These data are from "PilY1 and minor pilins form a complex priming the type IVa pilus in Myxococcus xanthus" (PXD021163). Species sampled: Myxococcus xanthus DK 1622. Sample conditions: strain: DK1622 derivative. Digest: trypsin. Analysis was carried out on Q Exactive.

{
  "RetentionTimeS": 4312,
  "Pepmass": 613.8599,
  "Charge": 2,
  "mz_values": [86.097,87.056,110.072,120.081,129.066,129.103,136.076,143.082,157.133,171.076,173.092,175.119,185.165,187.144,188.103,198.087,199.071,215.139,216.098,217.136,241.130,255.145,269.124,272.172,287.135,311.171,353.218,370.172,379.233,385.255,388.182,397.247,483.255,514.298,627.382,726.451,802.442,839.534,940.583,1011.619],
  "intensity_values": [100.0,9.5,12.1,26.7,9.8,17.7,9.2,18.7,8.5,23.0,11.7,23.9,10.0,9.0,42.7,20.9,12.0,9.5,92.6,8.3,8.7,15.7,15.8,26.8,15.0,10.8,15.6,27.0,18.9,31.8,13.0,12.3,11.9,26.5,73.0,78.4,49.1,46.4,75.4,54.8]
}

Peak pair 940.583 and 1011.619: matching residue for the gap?
The gap equals 71.036 and corresponds to alanine (A), which has a residue mass of 71.037.

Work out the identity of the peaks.
immonium L/I: 86.097
b2: 216.098
y6: 726.451
y8: 940.583
y5: 627.382
y9: 1011.619
y7: 839.534
a2: 188.103
y3: 385.255
b4-H2O: 370.172
y2: 272.172
y4: 514.298
y1: 175.119
b2-H2O: 198.087
b3-H2O: 269.124
y2-NH3: 255.145
b3: 287.135
b4: 388.182
b2-NH3: 199.071
b5-H2O: 483.255
internal TA: 173.092
a1: 87.056
internal TL: 215.139
internal TL-CO: 187.144

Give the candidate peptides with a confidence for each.
NTATLVLELPR
Estimated probability: 99%
Runners-up: none close

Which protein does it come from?
Lipoprotein (MXAN_1539, Q1DC33), residues 163 to 173.

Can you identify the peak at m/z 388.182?
What appears at m/z 388.182 is b4, namely the first 4 residues (NTAT), charge 1+.